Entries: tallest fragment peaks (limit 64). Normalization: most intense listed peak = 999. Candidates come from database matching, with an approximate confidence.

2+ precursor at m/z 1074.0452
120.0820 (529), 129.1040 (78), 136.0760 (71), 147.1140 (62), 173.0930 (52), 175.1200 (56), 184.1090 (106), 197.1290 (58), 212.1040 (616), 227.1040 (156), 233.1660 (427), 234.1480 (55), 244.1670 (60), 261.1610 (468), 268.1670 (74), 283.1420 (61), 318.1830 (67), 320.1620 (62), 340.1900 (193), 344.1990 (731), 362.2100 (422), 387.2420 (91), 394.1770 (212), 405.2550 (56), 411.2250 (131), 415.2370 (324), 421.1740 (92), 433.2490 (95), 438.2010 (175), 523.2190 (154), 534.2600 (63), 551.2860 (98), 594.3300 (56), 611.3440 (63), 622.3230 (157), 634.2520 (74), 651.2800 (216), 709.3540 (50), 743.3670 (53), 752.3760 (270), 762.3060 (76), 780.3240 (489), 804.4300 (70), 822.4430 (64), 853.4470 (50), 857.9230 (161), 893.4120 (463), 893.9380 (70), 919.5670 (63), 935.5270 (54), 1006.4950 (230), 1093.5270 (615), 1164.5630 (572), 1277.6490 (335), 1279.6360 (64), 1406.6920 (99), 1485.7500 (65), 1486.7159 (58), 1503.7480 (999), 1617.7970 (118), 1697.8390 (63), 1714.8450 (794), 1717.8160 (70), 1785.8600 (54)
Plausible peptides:
1. FLTAPNPELASLIEQEC(+57.02)SK - 0.99
Modifications: carbamidomethylation on C17; Formula: C94H151N23O32S; Matched intensity: 88%; Bond coverage: 17 of 18; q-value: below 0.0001; Precursor neutral mass: 2146.076 Da
Marked peaks: {"120.08": "imm(F)", "129.10": "y1-H2O", "147.11": "y1", "173.09": "int(TA)", "184.11": "int(PN-CO)", "212.10": "int(PN)", "227.10": "int(PE)", "233.17": "a2", "234.15": "y2", "261.16": "b2", "283.14": "int(APN)", "340.19": "int(PEL)", "344.20": "b3-H2O", "362.21": "b3", "394.18": "y3", "405.26": "a4", "411.23": "int(PELA)", "415.24": "b4-H2O", "433.25": "b4", "438.20": "int(PNPE)", "523.22": "y4", "551.29": "int(PNPEL)", "611.34": "int(PELASL)", "622.32": "int(PNPELA)", "634.25": "y5-NH3", "651.28": "y5", "743.37": "y13-H2O(2+)", "752.38": "y13(2+)", "762.31": "y6-H2O", "780.32": "y6", "857.92": "y15(2+)", "893.41": "y7", "1006.50": "y8", "1093.53": "y9", "1164.56": "y10", "1277.65": "y11", "1406.69": "y12", "1486.72": "y13-NH3", "1503.75": "y13", "1617.80": "y14", "1714.85": "y15"}

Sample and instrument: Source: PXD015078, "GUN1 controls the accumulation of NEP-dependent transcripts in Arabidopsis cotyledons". The sample was taken from Arabidopsis thaliana. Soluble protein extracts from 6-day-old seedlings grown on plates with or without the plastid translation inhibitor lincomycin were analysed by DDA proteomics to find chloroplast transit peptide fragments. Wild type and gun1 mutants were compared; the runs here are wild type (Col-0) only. Experimental condition: strain: Col-0; genotype: wild type; material: seedlings (cotyledons); treatment: lincomycin; time: 6 days after sowing; extract: soluble protein fraction. The peptides come from proteins digested with trypsin. Run on Q Exactive.